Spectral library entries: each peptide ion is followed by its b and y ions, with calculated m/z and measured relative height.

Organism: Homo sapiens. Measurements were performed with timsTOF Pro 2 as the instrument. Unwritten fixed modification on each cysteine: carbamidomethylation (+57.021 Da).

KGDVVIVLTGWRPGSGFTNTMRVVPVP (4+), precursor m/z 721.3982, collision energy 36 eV
215.139|38 [y_2]
301.151|57 [b_3]
312.192|61 [y_3]
399.239|38 [y_7++]
400.219|58 [b_4]
412.766|60 [b_8++]
463.289|60 [b_9++]
499.287|100 [b_5]
612.372|51 [b_6]
662.890|34 [b_12++]
711.417|33 [b_13++]
711.440|41 [b_7]
797.470|39 [y_7]
824.524|50 [b_8]
857.956|25 [y_16++]
885.489|48 [b_17++]
925.572|46 [b_9]
979.507|62 [y_18++]
982.593|32 [b_10]
993.034|39 [b_19++]
1012.561|33 [y_9]
1030.031|48 [y_19++]
1113.609|38 [y_10]
1136.107|50 [y_21++]
1286.197|43 [b_24++]

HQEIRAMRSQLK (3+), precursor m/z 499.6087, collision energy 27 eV
395.167|37 [b_3]
475.287|30 [y_4]
508.251|44 [b_4]
511.769|43 [b_8++]
551.829|88 [y_9++]
555.285|69 [b_9++]
616.351|54 [y_10++]
619.315|62 [b_10++]
664.353|65 [b_5]
675.857|57 [b_11++]
680.380|100 [y_11++]

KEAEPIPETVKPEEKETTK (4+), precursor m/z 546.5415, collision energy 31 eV
349.208|56 [y_3]
458.225|37 [b_4]
478.251|32 [y_4]
545.293|14 [y_9++]
555.277|49 [b_5]
645.351|30 [y_11++]
668.361|41 [b_6]
709.872|34 [y_12++]
724.885|6 [b_13++]
758.399|100 [y_13++]
789.406|16 [b_14++]
961.484|26 [y_8]
963.507|8 [y_17++]
1089.579|44 [y_9]

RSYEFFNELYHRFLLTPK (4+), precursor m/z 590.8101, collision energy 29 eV
506.309|70 [y_8++]
536.246|100 [b_4]
587.840|77 [y_9++]
644.382|68 [y_10++]
683.315|34 [b_5]
708.904|69 [y_11++]
765.925|82 [y_12++]
830.383|31 [b_6]
839.459|56 [y_13++]
1073.469|42 [b_8]

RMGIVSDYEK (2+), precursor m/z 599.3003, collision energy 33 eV
276.155|71 [y_2]
288.149|48 [b_2]
439.219|47 [y_3]
458.254|56 [b_4]
554.246|50 [y_4]
557.323|58 [b_5]
641.278|39 [y_5]
644.355|35 [b_6]
740.346|18 [y_6]
759.382|100 [b_7]
910.452|49 [y_8]
922.445|30 [b_8]
1041.492|36 [y_9]
1051.488|47 [b_9]